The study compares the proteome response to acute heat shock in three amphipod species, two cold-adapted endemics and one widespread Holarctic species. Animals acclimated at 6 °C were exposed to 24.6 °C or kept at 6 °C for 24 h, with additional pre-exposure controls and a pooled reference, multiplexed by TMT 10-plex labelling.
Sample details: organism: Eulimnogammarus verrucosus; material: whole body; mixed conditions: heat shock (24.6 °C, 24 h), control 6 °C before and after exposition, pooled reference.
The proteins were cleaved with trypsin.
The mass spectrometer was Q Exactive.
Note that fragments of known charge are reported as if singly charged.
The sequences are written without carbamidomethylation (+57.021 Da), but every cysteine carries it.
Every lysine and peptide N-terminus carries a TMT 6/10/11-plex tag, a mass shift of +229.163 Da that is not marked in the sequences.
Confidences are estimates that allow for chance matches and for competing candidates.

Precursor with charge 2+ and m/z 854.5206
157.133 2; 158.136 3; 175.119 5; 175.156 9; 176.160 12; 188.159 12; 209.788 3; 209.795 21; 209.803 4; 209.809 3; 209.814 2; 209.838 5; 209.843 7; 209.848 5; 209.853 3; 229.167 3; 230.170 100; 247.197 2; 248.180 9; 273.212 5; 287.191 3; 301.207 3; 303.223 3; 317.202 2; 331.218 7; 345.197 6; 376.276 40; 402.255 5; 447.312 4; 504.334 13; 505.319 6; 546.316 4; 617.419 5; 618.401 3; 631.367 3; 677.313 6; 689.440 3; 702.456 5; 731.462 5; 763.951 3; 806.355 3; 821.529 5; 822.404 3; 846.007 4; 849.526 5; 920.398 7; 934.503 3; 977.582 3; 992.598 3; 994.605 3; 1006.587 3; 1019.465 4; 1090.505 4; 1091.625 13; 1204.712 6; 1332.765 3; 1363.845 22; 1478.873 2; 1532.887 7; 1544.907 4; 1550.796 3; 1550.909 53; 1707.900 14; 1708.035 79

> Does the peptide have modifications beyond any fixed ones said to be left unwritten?
No modification to report.

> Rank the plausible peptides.
DKFQNIGAK
Confidence in the match: almost certain

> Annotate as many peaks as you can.
ion	m/z
intact tag	230.17
precursor+	1708.04
y1+	376.28
y8+	1363.85
b5+	1091.63
y3+	504.33
b1+	345.20
b6+	1204.71
y5+	731.46
b2+	702.46
b3+	849.53
a3+	821.53
y4+	617.42
b5++	546.32
precursor-NH3++	846.01
y2+	447.31
b7++	631.37
b4+	977.58
y7+	1006.59
b8+	1332.77
a1+	317.20

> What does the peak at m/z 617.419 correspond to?
The signal at m/z 617.419 corresponds to y4+, namely the last 4 residues (IGAK), charge 1+.